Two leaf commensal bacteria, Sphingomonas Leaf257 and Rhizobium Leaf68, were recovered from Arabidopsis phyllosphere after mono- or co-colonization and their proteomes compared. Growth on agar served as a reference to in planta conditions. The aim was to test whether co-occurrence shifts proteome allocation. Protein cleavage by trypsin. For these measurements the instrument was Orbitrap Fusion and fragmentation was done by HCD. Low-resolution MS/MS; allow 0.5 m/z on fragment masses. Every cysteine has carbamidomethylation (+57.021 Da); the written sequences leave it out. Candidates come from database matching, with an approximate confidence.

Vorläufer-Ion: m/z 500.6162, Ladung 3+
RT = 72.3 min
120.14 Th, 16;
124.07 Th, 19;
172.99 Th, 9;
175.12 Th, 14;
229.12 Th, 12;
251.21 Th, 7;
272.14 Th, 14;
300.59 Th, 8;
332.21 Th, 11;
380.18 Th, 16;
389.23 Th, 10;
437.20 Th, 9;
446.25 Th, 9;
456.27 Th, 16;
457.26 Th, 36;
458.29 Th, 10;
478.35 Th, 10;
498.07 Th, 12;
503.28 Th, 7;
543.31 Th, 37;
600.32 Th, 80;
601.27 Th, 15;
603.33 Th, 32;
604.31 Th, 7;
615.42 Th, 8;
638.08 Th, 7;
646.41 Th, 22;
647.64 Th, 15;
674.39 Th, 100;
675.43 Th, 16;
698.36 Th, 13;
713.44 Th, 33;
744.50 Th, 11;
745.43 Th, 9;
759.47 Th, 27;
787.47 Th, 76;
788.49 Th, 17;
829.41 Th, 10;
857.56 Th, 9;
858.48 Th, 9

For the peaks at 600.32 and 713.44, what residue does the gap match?
The interval measures 113.12 and matches leucine or isoleucine (L/I), residue mass 113.08.

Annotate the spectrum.
332.21 = y4; 446.25 = y5; 543.31 = y6; 272.14 = y6++; 600.32 = y7; 300.59 = y7++; 713.44 = y8; 456.27 = b4; 229.12 = b4++; 603.33 = b5; 674.39 = b6; 787.47 = b7; 646.41 = a6; 120.14 = immonium F; 601.27 = y7 M+1; 675.43 = b6 M+1; 788.49 = b7 M+1

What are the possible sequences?
RGEIFALLGPNGAGK, probability 0.99

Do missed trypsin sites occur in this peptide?
1 (after R1).

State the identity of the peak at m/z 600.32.
What appears at m/z 600.32 is y7, namely the last 7 residues (GPNGAGK), charge 1+.

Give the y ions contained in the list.
y4, y5, y6, y7 and y8.

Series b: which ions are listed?
b4, b5, b6 and b7.